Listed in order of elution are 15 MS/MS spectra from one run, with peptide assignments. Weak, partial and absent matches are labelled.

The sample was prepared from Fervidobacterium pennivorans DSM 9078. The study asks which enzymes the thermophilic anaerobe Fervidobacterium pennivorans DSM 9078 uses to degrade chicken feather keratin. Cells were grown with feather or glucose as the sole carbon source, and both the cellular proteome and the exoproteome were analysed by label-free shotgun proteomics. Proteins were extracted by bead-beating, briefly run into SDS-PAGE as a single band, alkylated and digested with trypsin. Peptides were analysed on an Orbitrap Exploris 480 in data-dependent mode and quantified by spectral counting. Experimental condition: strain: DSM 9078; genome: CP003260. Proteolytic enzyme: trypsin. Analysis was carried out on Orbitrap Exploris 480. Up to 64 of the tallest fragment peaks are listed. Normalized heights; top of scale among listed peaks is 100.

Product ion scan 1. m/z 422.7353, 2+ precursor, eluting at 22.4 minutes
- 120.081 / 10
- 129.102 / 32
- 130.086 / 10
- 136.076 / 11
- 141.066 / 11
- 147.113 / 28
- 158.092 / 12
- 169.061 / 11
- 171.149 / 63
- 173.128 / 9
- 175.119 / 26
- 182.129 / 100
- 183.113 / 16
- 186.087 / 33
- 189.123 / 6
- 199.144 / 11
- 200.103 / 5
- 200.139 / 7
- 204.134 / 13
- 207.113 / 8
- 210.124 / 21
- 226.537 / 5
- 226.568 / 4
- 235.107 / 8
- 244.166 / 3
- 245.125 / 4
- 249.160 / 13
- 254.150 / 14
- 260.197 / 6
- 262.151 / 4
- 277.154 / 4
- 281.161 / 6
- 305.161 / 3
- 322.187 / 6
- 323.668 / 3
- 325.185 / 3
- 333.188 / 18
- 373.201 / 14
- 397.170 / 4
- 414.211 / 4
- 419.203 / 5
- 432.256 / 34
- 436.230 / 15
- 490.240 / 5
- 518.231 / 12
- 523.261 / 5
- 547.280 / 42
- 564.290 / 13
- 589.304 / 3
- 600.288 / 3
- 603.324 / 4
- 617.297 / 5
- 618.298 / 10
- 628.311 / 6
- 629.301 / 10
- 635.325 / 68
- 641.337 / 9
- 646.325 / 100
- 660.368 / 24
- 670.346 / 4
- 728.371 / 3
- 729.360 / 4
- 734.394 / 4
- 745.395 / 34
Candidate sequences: {"VVGNRDGK": "confident"}
Elemental formula: C34H61N13O12 | Residues whose order the peaks leave open: N4-D6
Fragment ions:
646.325 → y6
171.149 → a2
745.395 → y7
129.102 → y1-H2O
147.113 → y1
373.201 → y7(2+)
204.134 → y2
199.144 → b2
130.086 → y1-NH3
629.301 → y6-NH3
641.337 → b6
628.311 → y6-H2O
323.668 → y6(2+)
589.304 → y5
728.371 → y7-NH3

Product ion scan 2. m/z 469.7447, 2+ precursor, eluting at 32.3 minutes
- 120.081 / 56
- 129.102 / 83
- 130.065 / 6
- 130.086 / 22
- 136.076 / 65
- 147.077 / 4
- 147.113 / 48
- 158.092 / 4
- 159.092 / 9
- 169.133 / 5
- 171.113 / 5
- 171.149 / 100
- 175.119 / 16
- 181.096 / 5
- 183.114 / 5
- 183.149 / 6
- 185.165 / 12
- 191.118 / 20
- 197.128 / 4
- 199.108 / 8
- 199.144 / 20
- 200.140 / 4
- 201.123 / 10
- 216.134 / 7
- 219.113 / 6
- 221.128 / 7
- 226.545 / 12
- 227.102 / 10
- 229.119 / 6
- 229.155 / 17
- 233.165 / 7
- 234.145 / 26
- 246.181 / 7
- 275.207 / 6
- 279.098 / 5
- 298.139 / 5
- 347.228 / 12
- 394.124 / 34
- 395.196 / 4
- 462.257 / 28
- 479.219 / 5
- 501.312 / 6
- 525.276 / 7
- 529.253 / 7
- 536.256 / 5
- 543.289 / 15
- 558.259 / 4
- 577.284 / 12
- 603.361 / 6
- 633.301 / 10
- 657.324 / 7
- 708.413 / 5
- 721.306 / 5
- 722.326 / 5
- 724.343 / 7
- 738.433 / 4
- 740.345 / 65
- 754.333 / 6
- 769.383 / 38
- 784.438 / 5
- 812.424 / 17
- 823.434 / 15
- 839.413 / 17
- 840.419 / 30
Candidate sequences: {"VVYDDLSK": "confident"}
Elemental formula: C42H67N9O15 | Residues whose order the peaks leave open: none
Fragment ions:
171.149 → a2
129.102 → y1-H2O
136.076 → immonium Y
740.345 → y6
147.113 → y1
394.124 → int YDD
462.257 → y4
234.145 → y2
130.086 → y1-NH3
199.144 → b2
839.413 → y7
347.228 → y3
577.284 → y5
201.123 → int LS
216.134 → y2-H2O
229.119 → int DL
279.098 → int YD
183.114 → int LS-H2O

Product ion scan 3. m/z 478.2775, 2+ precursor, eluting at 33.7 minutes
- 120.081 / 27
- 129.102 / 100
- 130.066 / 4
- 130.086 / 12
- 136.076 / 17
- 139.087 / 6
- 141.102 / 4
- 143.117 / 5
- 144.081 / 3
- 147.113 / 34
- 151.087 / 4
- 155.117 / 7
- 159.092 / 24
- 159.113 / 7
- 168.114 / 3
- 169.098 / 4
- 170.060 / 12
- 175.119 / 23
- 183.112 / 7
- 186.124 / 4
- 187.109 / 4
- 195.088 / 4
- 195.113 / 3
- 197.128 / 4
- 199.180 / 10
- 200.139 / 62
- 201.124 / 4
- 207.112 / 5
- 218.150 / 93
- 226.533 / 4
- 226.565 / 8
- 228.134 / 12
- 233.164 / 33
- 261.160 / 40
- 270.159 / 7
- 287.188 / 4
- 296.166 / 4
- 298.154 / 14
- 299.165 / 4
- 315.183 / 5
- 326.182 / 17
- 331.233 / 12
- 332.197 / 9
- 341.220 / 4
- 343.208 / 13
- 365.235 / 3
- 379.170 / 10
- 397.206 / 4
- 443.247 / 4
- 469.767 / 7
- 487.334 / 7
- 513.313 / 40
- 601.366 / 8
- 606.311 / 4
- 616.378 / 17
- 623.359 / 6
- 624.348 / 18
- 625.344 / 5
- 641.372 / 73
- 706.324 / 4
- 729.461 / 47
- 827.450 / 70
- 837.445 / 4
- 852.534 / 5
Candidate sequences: {"KWQGLPAR": "confident"}
Elemental formula: C44H70N14O10 | Residues whose order the peaks leave open: G4-L5, P6-A7
Fragment ions:
641.372 → y6
827.450 → y7
513.313 → y5
159.092 → immonium W
175.119 → y1
624.348 → y6-NH3
326.182 → y3-NH3
298.154 → b2-NH3
343.208 → y3
469.767 → p-NH3(2+)
315.183 → b2
287.188 → a2

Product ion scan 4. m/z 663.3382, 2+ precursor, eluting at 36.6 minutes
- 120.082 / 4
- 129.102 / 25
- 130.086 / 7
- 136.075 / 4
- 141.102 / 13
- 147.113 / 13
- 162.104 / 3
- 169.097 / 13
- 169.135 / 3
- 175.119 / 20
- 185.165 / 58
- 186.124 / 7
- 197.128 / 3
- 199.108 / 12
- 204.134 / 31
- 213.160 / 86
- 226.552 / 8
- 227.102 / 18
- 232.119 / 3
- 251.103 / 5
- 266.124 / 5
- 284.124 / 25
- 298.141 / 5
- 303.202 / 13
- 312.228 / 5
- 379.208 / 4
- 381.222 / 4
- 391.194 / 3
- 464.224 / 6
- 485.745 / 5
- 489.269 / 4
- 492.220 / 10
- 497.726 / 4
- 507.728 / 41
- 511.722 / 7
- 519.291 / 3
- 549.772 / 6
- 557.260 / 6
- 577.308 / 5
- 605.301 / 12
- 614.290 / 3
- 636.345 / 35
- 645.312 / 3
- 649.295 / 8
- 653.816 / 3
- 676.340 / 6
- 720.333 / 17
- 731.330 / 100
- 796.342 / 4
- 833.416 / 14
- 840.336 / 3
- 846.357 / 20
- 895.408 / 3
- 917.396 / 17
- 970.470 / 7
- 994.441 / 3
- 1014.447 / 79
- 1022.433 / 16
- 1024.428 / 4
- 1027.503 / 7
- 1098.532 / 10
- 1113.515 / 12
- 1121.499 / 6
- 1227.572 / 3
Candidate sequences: {"VIVPADPNQ[+0.9840]TDR": "tentative", "VIVPADPN[+0.9840]QTDR": "tentative"}
Fragment ions for the first candidate:
731.330 → y6
213.160 → b2
1014.447 → y9
185.165 → a2
507.728 → y9(2+)
284.124 → int PAD
846.357 → y7
175.119 → y1
917.396 → y8
141.102 → int PA-CO
169.097 → int PA
1113.515 → y10
557.260 → y10(2+)
312.228 → b3
197.128 → int VP
169.135 → int VP-CO
391.194 → y3

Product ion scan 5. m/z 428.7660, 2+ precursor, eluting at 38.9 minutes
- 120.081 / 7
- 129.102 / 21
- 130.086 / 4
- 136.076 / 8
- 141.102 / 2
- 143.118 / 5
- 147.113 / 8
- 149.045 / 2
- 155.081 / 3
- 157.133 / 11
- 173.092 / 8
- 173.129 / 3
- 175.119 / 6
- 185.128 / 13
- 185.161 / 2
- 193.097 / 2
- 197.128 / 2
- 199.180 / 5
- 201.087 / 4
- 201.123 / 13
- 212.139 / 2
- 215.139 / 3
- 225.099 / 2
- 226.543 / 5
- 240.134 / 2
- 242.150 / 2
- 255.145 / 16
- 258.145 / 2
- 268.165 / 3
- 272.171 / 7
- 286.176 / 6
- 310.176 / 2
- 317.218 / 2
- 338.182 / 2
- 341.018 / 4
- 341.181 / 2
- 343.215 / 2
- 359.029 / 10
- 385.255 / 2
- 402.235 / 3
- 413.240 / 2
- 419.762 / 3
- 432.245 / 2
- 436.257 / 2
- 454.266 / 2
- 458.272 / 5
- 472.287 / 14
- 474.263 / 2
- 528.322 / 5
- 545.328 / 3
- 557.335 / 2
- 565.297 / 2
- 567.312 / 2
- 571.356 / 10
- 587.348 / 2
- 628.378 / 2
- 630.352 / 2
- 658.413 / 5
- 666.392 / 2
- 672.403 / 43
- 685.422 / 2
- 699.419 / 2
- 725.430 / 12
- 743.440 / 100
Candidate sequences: unknown

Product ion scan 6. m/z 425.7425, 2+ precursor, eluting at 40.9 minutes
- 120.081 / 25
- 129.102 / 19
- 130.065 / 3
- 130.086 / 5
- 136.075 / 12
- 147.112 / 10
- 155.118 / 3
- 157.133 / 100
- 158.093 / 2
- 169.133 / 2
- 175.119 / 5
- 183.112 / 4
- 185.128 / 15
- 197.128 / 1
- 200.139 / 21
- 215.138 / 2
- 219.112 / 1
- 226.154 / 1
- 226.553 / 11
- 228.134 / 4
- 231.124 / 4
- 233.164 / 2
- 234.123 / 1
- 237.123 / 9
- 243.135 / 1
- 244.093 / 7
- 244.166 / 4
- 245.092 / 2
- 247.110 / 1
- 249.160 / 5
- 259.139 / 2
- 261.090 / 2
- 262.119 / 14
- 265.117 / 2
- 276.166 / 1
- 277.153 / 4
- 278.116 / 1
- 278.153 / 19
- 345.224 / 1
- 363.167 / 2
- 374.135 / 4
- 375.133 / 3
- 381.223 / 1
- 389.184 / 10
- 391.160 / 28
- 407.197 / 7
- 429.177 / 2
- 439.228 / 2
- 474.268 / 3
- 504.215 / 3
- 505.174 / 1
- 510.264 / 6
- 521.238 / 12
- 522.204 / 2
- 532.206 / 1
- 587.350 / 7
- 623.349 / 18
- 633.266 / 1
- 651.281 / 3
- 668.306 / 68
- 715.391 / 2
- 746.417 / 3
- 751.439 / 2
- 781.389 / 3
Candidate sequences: {"NILAYTR": "leaning"}
Fragment ions:
200.139 → a2
623.349 → y5
136.075 → immonium Y
510.264 → y4
175.119 → y1
228.134 → b2
439.228 → y3
259.139 → y2-NH3
158.093 → y1-NH3
276.166 → y2

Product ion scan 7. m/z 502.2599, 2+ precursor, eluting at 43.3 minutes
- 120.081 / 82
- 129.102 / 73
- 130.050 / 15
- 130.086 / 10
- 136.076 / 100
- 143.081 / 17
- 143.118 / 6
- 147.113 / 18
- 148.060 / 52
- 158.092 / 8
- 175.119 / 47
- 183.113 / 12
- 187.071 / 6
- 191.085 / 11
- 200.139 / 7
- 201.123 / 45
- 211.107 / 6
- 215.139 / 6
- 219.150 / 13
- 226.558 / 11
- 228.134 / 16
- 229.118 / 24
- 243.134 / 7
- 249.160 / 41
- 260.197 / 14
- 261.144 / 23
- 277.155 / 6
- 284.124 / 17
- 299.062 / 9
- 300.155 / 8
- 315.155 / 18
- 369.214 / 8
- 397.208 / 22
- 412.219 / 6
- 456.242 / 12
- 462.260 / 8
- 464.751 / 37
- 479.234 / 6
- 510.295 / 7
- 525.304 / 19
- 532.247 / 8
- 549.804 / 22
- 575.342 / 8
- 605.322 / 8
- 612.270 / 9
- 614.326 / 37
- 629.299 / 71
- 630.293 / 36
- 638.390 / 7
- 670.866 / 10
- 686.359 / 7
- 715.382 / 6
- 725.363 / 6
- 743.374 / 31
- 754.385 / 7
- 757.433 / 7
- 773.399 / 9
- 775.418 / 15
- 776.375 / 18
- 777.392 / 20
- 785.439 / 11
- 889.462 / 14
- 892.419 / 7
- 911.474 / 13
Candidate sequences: {"SMKPGEILE": "confident"}
Elemental formula: C43H74N10O15S | Residues whose order the peaks leave open: S1-M2, K3-E6
Fragment ions:
148.060 → y1
630.293 → b6
743.374 → b7
261.144 → y2
130.050 → y1-H2O
785.439 → y7
191.085 → a2
243.134 → y2-H2O
725.363 → b7-H2O
715.382 → a7

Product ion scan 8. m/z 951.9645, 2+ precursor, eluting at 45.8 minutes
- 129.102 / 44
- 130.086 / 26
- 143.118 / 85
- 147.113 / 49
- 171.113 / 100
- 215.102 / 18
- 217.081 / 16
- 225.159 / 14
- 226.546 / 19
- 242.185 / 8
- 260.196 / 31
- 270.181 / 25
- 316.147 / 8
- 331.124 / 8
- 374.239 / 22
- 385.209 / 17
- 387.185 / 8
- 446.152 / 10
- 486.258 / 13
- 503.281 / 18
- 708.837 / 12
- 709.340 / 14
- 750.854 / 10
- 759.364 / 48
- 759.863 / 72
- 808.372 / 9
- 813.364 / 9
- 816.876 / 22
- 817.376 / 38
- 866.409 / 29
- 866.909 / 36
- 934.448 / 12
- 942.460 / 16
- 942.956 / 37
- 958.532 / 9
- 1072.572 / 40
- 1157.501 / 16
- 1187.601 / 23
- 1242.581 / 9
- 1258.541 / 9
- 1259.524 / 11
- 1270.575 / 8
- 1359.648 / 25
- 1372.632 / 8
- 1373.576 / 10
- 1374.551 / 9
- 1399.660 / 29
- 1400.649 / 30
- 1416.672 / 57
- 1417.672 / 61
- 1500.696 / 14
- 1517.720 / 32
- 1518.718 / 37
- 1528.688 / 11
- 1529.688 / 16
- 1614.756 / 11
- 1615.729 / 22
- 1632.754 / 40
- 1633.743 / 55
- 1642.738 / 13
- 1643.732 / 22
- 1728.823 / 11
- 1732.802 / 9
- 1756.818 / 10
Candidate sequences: {"GLVDTGGDDNGRLEENLK isolated at M+1": "confident"}
Elemental formula: C77H128N24O32 | Residues whose order the peaks leave open: G1-L2, G7-D8, G11-E14
Fragment ions:
171.113 → b2
143.118 → a2
759.863 → y14(2+) M+1
1417.672 → y13 M+1
1416.672 → y13
147.113 → y1
759.364 → y14(2+)
129.102 → y1-H2O
1632.754 → y15
1072.572 → y9
817.376 → y15(2+) M+1
1518.718 → y14 M+1
942.956 → p-NH3(2+)
866.909 → y16(2+) M+1
1517.720 → y14
260.196 → y2
866.409 → y16(2+)
130.086 → y1-NH3
1359.648 → y12
270.181 → b3
1187.601 → y10
1615.729 → y15-NH3
816.876 → y15(2+)
374.239 → y3
1643.732 → b16 M+1
503.281 → y4
215.102 → int VD
385.209 → b4
217.081 → int DT
942.460 → p-H2O(2+)
1529.688 → b15 M+1
709.340 → y13(2+) M+1
1500.696 → y14-NH3
486.258 → b5
1642.738 → b16
708.837 → y13(2+)
1528.688 → b15
750.854 → y14-NH3(2+)
958.532 → y8
331.124 → int DTGG
242.185 → a3
316.147 → int VDT

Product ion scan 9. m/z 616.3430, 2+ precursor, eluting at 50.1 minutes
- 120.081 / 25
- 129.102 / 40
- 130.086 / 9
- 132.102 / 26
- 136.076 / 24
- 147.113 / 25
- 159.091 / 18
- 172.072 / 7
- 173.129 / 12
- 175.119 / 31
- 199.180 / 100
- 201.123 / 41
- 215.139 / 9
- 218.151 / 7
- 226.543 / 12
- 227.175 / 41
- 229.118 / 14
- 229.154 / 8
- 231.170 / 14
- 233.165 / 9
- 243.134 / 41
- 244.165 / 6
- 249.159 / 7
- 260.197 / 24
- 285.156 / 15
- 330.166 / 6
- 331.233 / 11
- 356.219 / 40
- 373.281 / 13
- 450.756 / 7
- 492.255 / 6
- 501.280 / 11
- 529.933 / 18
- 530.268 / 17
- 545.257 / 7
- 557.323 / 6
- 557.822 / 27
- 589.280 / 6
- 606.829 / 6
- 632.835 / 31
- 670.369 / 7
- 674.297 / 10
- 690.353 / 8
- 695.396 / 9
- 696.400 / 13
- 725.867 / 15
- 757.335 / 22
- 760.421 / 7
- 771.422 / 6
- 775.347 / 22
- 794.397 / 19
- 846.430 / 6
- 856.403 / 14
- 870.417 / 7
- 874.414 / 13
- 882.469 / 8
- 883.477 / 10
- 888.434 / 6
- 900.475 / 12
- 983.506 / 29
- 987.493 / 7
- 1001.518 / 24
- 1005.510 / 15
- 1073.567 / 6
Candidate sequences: {"IIADKETETVL": "confident"}
Elemental formula: C54H94N12O20 | Residues whose order the peaks leave open: A3-E6
Fragment ions:
199.180 → a2
227.175 → b2
983.506 → b9-H2O
132.102 → y1
1001.518 → b9
1005.510 → y9
231.170 → y2
900.475 → b8
670.369 → b6
987.493 → y9-H2O
492.255 → b9-H2O(2+)
330.166 → int ETV
771.422 → b7

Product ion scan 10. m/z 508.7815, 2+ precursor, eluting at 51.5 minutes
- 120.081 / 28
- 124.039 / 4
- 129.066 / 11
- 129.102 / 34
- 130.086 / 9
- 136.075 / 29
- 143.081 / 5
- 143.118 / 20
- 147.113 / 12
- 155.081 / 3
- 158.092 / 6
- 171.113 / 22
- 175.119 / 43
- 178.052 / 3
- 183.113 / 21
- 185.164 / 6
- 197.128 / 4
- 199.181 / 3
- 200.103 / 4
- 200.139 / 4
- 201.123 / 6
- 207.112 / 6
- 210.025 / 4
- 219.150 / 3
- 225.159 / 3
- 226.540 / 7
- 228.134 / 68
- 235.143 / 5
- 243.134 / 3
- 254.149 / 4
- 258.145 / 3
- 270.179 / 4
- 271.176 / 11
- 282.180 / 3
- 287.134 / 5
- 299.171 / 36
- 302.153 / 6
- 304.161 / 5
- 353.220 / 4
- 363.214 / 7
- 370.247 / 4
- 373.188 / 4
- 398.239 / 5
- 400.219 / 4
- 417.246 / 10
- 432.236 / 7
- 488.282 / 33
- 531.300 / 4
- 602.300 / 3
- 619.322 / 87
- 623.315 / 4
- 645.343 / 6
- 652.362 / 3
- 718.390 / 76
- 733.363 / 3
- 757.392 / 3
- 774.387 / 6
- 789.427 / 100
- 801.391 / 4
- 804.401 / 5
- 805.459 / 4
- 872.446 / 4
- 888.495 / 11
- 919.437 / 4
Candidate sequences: {"GAVAVMALER": "confident"}
Elemental formula: C43H77N13O13S | Residues whose order the peaks leave open: G1-A2
Fragment ions:
789.427 → y7
619.322 → y5
718.390 → y6
228.134 → b3
175.119 → y1
299.171 → b4
488.282 → y4
171.113 → int AV
143.118 → int AV-CO
129.066 → b2
271.176 → a4
888.495 → y8
417.246 → y3
302.153 → int AVM
158.092 → y1-NH3
304.161 → y2
287.134 → y2-NH3
398.239 → b5
400.219 → y3-NH3
373.188 → int AVMA
370.247 → a5
270.179 → int VAV
200.139 → a3
602.300 → y5-NH3
243.134 → int LE

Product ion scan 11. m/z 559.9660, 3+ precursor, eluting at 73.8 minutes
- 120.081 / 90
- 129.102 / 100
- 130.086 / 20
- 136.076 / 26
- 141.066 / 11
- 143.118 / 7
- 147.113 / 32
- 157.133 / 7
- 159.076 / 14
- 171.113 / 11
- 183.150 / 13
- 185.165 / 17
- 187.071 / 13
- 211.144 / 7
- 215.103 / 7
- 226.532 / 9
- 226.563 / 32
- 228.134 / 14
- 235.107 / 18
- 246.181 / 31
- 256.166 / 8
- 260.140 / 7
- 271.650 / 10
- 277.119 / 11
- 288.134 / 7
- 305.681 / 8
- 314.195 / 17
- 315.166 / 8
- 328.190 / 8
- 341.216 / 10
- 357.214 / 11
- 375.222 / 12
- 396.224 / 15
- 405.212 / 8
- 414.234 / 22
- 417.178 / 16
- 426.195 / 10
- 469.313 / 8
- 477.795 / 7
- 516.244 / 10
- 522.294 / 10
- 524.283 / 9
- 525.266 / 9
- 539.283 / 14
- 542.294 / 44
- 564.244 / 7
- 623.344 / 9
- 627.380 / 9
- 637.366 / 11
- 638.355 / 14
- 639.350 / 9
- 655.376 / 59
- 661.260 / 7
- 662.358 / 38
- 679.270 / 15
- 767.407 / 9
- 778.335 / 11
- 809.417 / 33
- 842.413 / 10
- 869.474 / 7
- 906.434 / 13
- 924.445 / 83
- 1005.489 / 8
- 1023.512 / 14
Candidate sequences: {"GEKVQLVDFGT[-18.0106]FEVK": "leaning"}
Fragment ions:
129.102 → y1-H2O
120.081 → immonium F
924.445 → y8
655.376 → b6
542.294 → b5
809.417 → y7
147.113 → y1
246.181 → y2
414.234 → b4
130.086 → y1-NH3
417.178 → int GT[-18.0106]FE
396.224 → b4-H2O
159.076 → a2
638.355 → b6-NH3
228.134 → int VQ
1023.512 → y9
906.434 → y8-H2O
187.071 → b2
375.222 → y3
141.066 → int GT[-18.0106]
637.366 → b6-H2O
277.119 → int FE
357.214 → y3-H2O
271.650 → b5(2+)
522.294 → y4
341.216 → int VQL
525.266 → b5-NH3
627.380 → a6
524.283 → b5-H2O
405.212 → y7(2+)
315.166 → b3
469.313 → int KVQL
328.190 → b6(2+)
215.103 → int VD
288.134 → int FGT[-18.0106]
869.474 → b8

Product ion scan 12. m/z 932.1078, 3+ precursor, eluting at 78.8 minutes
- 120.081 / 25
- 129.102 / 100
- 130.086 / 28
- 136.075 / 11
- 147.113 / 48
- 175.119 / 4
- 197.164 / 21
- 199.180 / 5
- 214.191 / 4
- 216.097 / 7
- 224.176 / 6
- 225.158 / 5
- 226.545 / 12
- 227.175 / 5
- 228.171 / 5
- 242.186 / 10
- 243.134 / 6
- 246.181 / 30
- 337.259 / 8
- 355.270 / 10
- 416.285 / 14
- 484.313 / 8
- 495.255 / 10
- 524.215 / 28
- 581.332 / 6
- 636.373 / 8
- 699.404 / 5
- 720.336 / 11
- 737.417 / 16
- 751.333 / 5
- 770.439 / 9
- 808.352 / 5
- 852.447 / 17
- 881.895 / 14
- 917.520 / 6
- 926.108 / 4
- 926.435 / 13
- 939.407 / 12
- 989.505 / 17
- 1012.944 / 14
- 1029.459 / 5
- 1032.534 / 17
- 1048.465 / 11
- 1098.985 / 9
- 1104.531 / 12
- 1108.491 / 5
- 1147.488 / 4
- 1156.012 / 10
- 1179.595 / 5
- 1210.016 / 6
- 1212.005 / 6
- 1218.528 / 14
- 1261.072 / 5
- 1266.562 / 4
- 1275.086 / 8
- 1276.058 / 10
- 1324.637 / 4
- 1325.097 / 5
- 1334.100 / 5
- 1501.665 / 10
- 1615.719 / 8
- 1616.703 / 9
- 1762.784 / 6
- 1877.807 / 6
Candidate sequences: {"KLLENTAFDFNGN[-17.0265]GWDHDTGYGLVK": "leaning", "KLLENTAFDFN[-17.0265]GNGWDHDTGYGLVK": "doubtful"}
Fragment ions for the first candidate:
129.102 → y1-H2O
147.113 → y1
246.181 → y2
130.086 → y1-NH3
524.215 → int FDFN
120.081 → immonium F
852.447 → y8
1032.534 → b9
989.505 → y9
737.417 → y7
416.285 → y4
1012.944 → y18(2+)
881.895 → y16(2+)
1218.528 → b22(2+)
926.435 → p-NH3(3+)
939.407 → y17(2+)
1104.531 → y10
1048.465 → y19(2+)
136.075 → immonium Y
242.186 → b2
1501.665 → y14
355.270 → b3
495.255 → y9(2+)
1156.012 → y21(2+)
770.439 → b7
1098.985 → y20(2+)
636.373 → y6
1615.719 → y15
337.259 → b3-H2O
1275.086 → b23(2+)
484.313 → b4
216.097 → int NT
224.176 → b2-H2O
243.134 → int LE
581.332 → b5-NH3
1762.784 → y16
1877.807 → y17
1210.016 → b22-NH3(2+)
1212.005 → y22-NH3(2+)
699.404 → b6
227.175 → int LL
1325.097 → y24-NH3(2+)
225.158 → b2-NH3
751.333 → y14(2+)
199.180 → int LL-CO
1179.595 → b10
808.352 → y15(2+)
1029.459 → b18(2+)
228.171 → y2-H2O
1108.491 → b20(2+)
1266.562 → b23-NH3(2+)
1147.488 → y21-NH3(2+)
926.108 → p-H2O(3+)
214.191 → a2

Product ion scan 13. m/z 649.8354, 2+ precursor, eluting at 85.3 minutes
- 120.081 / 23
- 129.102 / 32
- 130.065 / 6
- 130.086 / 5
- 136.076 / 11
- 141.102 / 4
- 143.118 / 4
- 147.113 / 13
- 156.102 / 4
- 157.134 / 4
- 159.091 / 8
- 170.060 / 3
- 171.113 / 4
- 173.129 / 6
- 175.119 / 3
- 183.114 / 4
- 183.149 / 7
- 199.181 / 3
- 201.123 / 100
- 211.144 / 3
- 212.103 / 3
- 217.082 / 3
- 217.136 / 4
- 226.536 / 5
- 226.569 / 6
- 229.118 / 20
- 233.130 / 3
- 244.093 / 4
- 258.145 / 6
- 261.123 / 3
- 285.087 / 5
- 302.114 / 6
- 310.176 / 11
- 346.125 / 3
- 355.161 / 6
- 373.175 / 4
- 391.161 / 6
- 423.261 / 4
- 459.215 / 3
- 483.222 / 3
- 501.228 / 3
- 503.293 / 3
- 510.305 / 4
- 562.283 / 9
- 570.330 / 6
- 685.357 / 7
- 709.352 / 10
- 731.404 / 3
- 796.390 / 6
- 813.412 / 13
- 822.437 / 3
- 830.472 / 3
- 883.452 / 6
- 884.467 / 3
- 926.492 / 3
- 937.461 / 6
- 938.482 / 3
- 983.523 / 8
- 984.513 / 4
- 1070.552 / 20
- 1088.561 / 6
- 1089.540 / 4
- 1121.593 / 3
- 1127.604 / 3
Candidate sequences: {"DISGIQDFIYK": "confident"}
Elemental formula: C60H91N13O19 | Residues whose order the peaks leave open: D1-I2
Fragment ions:
201.123 → a2
129.102 → y1-H2O
120.081 → immonium F
1070.552 → y9
229.118 → b2
147.113 → y1
813.412 → y6
136.076 → immonium Y
310.176 → y2
983.523 → y8
685.357 → y5
796.390 → y6-NH3
570.330 → y4
355.161 → b4-H2O
258.145 → int ISG
391.161 → int QDF
130.086 → y1-NH3
171.113 → int GI
423.261 → y3
143.118 → int GI-CO
244.093 → int QD
373.175 → b4
926.492 → y7

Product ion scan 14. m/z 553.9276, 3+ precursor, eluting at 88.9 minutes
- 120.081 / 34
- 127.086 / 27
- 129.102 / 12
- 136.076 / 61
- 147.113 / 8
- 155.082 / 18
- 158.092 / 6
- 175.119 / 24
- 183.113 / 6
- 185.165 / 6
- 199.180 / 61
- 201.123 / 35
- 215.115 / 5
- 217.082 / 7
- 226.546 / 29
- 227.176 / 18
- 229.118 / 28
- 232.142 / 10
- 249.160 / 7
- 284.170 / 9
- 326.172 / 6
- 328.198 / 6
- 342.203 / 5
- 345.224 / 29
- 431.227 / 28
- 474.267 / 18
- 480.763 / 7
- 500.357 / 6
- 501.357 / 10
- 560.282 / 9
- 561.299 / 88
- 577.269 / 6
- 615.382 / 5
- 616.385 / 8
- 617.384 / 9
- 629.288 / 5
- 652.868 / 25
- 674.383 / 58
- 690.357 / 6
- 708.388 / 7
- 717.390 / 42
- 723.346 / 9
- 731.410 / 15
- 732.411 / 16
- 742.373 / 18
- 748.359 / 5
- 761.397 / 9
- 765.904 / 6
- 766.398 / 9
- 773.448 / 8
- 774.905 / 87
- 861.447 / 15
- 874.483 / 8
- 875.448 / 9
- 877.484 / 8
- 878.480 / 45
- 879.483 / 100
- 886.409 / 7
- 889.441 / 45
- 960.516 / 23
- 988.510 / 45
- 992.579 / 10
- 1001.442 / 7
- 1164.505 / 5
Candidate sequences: {"GPLDLYDYYFEHK": "fairly confident"}
Elemental formula: C80H106N16O23 | Residues whose order the peaks leave open: G1-P2, L3-L5, F10-E11
Fragment ions:
136.076 → immonium Y
120.081 → immonium F
127.086 → a2
155.082 → b2
129.102 → y1-H2O
560.282 → y4
284.170 → y2
723.346 → y5
147.113 → y1
886.409 → y6
1001.442 → y7
1164.505 → y8

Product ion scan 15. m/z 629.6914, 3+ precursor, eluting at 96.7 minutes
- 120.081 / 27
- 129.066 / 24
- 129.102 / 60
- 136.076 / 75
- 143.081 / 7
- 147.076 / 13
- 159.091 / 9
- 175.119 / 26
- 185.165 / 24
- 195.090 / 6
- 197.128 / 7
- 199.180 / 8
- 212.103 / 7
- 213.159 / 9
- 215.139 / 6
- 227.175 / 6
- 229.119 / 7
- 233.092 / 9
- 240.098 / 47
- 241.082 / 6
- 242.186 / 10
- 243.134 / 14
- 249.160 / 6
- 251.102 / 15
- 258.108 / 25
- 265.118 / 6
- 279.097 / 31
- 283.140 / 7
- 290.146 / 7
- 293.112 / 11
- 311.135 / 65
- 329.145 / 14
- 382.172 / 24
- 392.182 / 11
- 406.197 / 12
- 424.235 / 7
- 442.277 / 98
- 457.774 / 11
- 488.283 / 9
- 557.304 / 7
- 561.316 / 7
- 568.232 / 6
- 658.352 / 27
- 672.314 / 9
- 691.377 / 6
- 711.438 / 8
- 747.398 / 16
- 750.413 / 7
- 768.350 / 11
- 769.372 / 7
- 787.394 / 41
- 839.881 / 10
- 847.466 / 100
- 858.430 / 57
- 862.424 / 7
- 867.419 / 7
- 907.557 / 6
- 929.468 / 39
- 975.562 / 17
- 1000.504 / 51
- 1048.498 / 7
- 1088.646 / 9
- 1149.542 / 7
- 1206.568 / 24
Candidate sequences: {"DKAGLLIPVIVTVYDDR": "leaning"}
Fragment ions:
136.076 → immonium Y
175.119 → y1
768.350 → y6
711.438 → b7
290.146 → y2
867.419 → y7
907.557 → b9
568.232 → y4